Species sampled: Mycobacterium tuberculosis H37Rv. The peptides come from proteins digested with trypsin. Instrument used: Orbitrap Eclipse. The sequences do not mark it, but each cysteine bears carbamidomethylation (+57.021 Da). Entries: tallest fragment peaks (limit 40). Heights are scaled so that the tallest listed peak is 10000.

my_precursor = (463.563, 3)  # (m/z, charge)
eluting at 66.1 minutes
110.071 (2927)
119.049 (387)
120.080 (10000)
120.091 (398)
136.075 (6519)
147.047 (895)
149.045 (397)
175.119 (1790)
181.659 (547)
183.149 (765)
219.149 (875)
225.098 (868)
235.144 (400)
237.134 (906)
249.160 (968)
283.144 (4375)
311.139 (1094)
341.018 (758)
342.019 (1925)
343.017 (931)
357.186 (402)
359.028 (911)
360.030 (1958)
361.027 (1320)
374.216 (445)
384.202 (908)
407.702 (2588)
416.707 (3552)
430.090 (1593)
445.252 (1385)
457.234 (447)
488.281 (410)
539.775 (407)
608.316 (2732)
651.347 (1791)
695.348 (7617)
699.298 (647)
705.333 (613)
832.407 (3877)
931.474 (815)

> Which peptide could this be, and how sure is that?
1) FYFVHSYAAQR (99%)

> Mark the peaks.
[(110.07, "immonium H"), (120.08, "immonium F"), (136.08, "immonium Y"), (175.12, "y1"), (225.10, "int HS"), (237.13, "int VH"), (283.14, "a2"), (311.14, "b2"), (357.19, "y3-NH3"), (374.22, "y3"), (384.20, "int FVH"), (407.70, "y7-H2O++"), (416.71, "y7++"), (445.25, "y4"), (457.23, "y8-H2O++"), (539.78, "y9++"), (608.32, "y5"), (695.35, "y6"), (832.41, "y7"), (931.47, "y8")]

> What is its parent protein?
Imidazole glycerol phosphate synthase subunit HisH (hisH, P9WMM1), residues 144 to 154.

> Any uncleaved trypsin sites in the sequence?
No missed cleavages.